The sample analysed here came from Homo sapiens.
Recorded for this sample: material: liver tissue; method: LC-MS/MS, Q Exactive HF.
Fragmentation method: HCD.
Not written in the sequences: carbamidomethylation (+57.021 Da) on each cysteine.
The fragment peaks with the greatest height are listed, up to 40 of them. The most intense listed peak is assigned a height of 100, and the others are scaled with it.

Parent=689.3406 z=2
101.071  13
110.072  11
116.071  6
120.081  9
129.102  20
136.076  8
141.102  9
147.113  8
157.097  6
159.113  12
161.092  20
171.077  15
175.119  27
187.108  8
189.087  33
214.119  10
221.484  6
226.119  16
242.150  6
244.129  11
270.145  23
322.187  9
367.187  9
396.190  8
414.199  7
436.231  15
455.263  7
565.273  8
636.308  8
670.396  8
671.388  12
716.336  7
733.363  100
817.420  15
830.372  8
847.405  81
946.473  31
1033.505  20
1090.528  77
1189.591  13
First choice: TSVGSVNPAENFR
How sure: 99%
Mass error: -1.3 ppm; Explained intensity: 84%; Species: Homo sapiens; Measured neutral mass: 1376.667 Da; Residues the ladder does not order: T1-S2
Fragment assignments: 733.363 [y6+], 847.405 [y7+], 1090.528 [y10+], 189.087 [b2+], 946.473 [y8+], 175.119 [y1+], 270.145 [b3-H2O+], 129.102 [internal VG-CO], 161.092 [a2+], 1033.505 [y9+], 226.119 [internal SVG-H2O], 171.077 [b2-H2O+], 436.231 [y3+], 1189.591 [y11+], 159.113 [internal SV-CO], 244.129 [internal SVG], 214.119 [internal VN], 322.187 [y2+], 367.187 [y6++], 120.081 [Imm-F], 830.372 [y7-NH3+], 187.108 [internal SV], 565.273 [y4+], 636.308 [y5+], 414.199 [b5-H2O+], 716.336 [y6-NH3+], 157.097 [internal VG]